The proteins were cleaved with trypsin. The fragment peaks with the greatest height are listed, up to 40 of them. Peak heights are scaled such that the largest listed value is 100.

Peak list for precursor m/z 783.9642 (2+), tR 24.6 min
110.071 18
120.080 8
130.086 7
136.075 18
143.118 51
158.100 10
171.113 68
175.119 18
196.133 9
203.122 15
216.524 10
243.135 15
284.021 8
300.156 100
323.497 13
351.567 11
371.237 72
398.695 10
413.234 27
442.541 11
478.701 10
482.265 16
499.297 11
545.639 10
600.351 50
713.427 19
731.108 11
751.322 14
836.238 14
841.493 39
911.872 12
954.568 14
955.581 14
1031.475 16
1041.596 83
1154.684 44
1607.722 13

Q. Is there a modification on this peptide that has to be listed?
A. None to report.

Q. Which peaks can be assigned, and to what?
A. a2 (143.118); b2 (171.113); y1 (175.119); EL internal (243.135); b3 (300.156); y3 (371.237); b4 (413.234); y4-NH3 (482.265); y4 (499.297); y5 (600.351); y6 (713.427); y7 (841.493); y8 (954.568); y9 (1041.596); y10 (1154.684)

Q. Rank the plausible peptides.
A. AVELLSLQLTQPVR [confident]

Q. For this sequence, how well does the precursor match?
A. The calculated value is m/z 783.9643, and the resulting error is -0.2 ppm.

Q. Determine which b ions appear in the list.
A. b2, b3 and b4.

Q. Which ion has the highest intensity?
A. m/z 300.156: b3, the first 3 residues (AVE), charge 1+.

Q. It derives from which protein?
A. Malonyl CoA-acyl carrier protein transacylase (fabD, A0ABD6HIH2, Helicobacter pylori), residues 240 to 253; the same sequence is also encoded elsewhere (other genes: 13).